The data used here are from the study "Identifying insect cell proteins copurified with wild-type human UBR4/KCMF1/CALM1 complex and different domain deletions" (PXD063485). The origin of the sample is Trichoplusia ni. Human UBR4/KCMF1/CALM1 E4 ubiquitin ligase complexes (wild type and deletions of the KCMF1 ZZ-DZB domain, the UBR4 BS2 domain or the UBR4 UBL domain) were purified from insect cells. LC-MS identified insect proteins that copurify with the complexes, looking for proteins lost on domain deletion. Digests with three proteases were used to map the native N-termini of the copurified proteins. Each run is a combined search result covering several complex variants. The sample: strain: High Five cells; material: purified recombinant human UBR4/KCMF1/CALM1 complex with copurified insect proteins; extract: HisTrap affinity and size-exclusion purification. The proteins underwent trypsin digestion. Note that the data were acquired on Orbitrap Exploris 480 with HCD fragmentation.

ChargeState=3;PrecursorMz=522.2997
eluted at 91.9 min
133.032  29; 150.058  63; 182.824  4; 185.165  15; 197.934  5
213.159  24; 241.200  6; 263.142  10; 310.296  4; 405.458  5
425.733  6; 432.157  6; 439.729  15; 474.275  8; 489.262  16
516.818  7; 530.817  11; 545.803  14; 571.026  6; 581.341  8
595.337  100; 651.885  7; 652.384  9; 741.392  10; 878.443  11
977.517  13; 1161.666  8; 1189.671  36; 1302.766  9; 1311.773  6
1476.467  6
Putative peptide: VLVHNVRELEILM (prob. 0.99)
Modified residues: none
Molecular formula: C70H121N19O19S
Calculated monoisotopic mass: 1563.8807 Da
Explained intensity: 63%
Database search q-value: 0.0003
From protein: 60S ribosomal protein L32 (LOC113505587, A0A7E5WVI9)
Location: 76-88
Measured neutral mass: 1563.877 Da
Termini: one end was not made by the enzyme
Marked peaks:
133.032  29 (none); 150.058  63 (y1); 182.824  4 (none); 185.165  15 (a2); 197.934  5 (none)
213.159  24 (b2); 241.200  6 (none); 263.142  10 (y2); 310.296  4 (none); 405.458  5 (none)
425.733  6 (none); 432.157  6 (none); 439.729  15 (none); 474.275  8 (b8^2); 489.262  16 (none)
516.818  7 (none); 530.817  11 (b9^2); 545.803  14 (none); 571.026  6 (none); 581.341  8 (none)
595.337  100 (b10^2); 651.885  7 (b11^2); 652.384  9 (b11^2 iso1); 741.392  10 (none); 878.443  11 (none)
977.517  13 (none); 1161.666  8 (a10); 1189.671  36 (b10); 1302.766  9 (b11); 1311.773  6 (none)
1476.467  6 (none)